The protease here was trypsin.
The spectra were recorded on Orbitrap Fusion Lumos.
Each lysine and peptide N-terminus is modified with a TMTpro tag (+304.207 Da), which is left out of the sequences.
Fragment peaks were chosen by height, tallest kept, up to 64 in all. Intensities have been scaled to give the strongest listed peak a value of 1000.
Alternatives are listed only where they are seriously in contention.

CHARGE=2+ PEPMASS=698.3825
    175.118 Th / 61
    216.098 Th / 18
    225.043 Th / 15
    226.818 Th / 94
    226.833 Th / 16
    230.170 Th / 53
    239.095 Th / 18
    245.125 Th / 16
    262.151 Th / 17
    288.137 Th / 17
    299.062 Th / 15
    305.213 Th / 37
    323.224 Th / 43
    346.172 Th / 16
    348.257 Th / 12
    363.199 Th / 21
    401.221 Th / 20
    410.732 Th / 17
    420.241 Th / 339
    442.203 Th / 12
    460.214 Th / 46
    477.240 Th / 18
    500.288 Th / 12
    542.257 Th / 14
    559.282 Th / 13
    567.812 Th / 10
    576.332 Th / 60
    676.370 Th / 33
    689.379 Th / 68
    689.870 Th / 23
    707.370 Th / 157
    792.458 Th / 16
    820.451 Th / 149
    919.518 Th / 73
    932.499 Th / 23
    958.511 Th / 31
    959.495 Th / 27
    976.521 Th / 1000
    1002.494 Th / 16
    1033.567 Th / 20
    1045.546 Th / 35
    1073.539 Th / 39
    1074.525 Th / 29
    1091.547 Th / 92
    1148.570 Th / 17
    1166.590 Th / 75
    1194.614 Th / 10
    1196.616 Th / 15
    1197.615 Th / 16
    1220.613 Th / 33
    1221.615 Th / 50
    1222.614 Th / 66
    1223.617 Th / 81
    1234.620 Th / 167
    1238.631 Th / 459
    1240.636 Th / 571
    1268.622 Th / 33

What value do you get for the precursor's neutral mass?
1394.750 Da, where the mass equals 2 times (m/z − 1.00728).

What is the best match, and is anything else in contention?
N[Deamidated]GVMIVNTSR, probability 99%

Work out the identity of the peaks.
{"y9": 976.521, "b1": 420.241, "b4": 707.370, "b5": 820.451, "b6": 919.518, "prec-H2O++": 689.379, "y1": 175.118, "b3": 576.332, "y4-NH3": 460.214, "intact tag": 305.213, "y9-H2O": 958.511, "y9-NH3": 959.495, "prec-NH3++": 689.870, "y3": 363.199, "int GVMI": 401.221, "b7": 1033.567, "int NT": 216.098, "y4": 477.240, "y2": 262.151, "int GVM": 288.137, "y3-NH3": 346.172, "a5": 792.458, "y2-NH3": 245.125, "y5-NH3": 559.282}

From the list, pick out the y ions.
y1, y2, y3, y4 and y9.